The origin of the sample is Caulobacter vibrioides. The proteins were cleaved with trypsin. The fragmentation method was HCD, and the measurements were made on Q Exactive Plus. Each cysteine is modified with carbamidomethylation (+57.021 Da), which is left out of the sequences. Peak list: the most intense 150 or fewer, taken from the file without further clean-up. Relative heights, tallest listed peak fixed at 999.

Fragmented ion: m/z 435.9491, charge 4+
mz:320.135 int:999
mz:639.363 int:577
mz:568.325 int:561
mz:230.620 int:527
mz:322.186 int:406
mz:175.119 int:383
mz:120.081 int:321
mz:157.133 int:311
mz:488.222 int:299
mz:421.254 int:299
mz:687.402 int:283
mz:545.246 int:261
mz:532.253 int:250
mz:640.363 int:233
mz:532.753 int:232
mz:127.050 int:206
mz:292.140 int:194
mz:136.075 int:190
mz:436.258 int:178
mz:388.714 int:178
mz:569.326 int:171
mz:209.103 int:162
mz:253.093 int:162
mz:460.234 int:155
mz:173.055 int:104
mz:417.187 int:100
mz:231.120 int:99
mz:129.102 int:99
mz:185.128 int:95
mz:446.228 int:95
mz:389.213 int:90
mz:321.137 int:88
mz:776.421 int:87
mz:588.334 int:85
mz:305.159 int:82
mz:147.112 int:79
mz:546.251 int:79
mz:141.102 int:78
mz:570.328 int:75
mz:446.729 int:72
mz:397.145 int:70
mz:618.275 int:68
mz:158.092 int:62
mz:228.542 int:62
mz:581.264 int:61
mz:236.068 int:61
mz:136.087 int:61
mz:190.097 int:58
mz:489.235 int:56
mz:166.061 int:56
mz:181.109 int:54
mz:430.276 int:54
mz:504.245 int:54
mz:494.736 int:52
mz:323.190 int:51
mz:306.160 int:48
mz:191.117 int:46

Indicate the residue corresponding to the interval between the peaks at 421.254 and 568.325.
Spacing 147.071 -> phenylalanine (F), residue mass 147.068.

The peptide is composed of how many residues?
16 residues.

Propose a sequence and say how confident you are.
  EAHPAGDGDDHAFVFR (99%)

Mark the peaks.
{"320.14": "b3-H2O", "639.36": "y5", "568.33": "y4", "322.19": "y2", "175.12": "y1", "120.08": "imm. F", "488.22": "b5-H2O", "421.25": "y3", "545.25": "b6-H2O", "532.25": "y9^2", "640.36": "y5 M+1", "532.75": "y9^2 M+1", "388.71": "y6^2", "569.33": "y4 M+1", "209.10": "internal AH", "253.09": "internal DH", "173.06": "internal GD", "417.19": "b4-H2O", "446.23": "y7^2", "389.21": "y6^2 M+1", "321.14": "b3-H2O M+1", "776.42": "y6", "305.16": "y2-NH3", "546.25": "b6-H2O M+1", "570.33": "y4 M+2", "446.73": "y7^2 M+1", "618.28": "y11^2", "158.09": "y1-NH3", "181.11": "internal AH-CO", "494.74": "y8-H2O^2", "323.19": "y2 M+1"}

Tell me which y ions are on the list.
y1, y2, y3, y4, y5, y6, y7, y9 and y11.

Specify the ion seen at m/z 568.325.
At m/z 568.325 the ion is y4, which denotes the last 4 residues (FVFR), charge 1+.

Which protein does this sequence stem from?
Dihydrofolate reductase (CCNA_02210, A0A0H3C9U0), residues 151 to 166.

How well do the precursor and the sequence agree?
The m/z calculates to 435.9486, so the error is +1.2 ppm.